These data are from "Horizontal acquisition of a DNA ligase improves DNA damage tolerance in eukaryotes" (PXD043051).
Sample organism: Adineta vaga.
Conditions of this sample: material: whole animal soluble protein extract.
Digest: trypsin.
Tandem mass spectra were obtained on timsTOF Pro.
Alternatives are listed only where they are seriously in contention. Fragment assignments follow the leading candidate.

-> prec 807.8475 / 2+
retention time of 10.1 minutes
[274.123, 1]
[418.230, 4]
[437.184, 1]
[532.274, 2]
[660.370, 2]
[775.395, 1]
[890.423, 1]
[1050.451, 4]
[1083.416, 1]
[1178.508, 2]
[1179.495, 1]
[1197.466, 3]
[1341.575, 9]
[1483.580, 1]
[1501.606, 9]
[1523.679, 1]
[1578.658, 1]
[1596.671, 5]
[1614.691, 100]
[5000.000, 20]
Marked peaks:
| m/z | ion |
|---|---|
| 274.123 | b2 |
| 418.230 | y4 |
| 437.184 | b3 |
| 532.274 | y5 |
| 660.370 | y6 |
| 775.395 | y7 |
| 890.423 | y8 |
| 1050.451 | y9 |
| 1083.416 | b8 |
| 1178.508 | y10 |
| 1197.466 | b9 |
| 1341.575 | y11 |
| 1483.580 | y12-H2O |
| 1501.606 | y12 |
| 1614.691 | parent |
What it could be:
- IC(+57.02)YQC(+57.02)DDKNPSSK (almost certain, 99%)
PTMs: carbamidomethylation on C2 and carbamidomethylation on C5; Matched intensity: 84%; Bonds covered: 9 of 12; Order taken from the database: P10-K13